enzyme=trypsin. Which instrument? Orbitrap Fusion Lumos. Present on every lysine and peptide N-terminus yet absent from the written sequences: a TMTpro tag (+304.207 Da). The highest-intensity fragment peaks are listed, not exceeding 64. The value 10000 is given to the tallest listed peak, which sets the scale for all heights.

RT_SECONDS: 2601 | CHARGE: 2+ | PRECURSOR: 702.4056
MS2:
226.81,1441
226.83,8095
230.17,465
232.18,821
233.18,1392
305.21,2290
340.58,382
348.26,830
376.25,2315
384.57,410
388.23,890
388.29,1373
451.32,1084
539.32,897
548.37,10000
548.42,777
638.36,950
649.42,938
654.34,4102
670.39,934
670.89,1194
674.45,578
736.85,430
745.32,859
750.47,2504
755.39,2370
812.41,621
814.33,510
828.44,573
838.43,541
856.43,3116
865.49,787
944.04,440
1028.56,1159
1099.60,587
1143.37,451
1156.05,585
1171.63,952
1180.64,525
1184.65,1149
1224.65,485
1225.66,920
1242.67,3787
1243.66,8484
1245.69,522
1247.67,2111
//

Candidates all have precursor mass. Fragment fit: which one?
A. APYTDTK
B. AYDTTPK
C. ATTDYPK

B: AYDTTPK. b and y ions matched: 3 for A, 11 for B and 5 for C.

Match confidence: 99%
Ions assigned:
y2 548.37
b3 654.34
b5 856.43
y4 750.47
b4 755.39
b1 376.25
tag ion 305.21
y6 1028.56
y1 451.32
y3 649.42
b2 539.32
a1 348.26
y5 865.49
a5 828.44
b5-H2O 838.43